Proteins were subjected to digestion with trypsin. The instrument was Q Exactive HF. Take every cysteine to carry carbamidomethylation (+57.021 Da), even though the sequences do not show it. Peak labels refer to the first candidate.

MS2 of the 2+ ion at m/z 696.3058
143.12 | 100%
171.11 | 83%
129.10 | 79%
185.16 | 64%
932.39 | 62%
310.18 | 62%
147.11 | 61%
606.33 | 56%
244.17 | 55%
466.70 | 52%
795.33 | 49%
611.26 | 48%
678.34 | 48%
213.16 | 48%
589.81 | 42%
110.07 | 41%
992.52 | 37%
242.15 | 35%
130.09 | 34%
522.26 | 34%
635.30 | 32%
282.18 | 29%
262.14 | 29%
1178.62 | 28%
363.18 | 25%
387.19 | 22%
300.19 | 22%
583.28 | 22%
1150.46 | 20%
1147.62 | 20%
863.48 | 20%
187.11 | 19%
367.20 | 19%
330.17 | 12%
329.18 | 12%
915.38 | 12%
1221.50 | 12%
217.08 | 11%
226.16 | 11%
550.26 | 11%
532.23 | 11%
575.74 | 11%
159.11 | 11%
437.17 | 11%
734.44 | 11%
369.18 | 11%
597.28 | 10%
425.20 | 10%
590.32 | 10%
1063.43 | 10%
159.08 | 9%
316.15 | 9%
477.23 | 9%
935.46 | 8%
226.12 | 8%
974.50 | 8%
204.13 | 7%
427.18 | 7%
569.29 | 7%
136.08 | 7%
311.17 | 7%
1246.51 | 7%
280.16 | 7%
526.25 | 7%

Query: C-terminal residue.
K = lysine.

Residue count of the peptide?
Residue count: 13.

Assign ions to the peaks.
147.11 → y1+
262.14 → y2+
363.18 → y3+
477.23 → y4+
635.30 → y6+
795.33 → y7+
932.39 → y8+
466.70 → y8++
1063.43 → y9+
532.23 → y9++
1150.46 → y10+
575.74 → y10++
1221.50 → y11+
611.26 → y11++
171.11 → b2+
242.15 → b3+
329.18 → b4+
597.28 → b6+
915.38 → b9+
129.10 → y1-H2O+
130.09 → y1-NH3+
311.17 → b4-H2O+
143.12 → a2+
569.29 → a6+
159.08 → int AS
217.08 → int TD
427.18 → int ASMH
110.07 → imm. H

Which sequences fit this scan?
GIASMHCSANTDK
Confidence: 0.99

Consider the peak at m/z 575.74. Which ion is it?
m/z 575.74: y10++, the last 10 residues (SMHCSANTDK), charge 2+.

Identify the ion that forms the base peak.
m/z 143.12 = a2+; the first 2 residues (GI), charge 1+, minus CO.

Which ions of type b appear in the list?
b2, b3, b4, b6 and b9.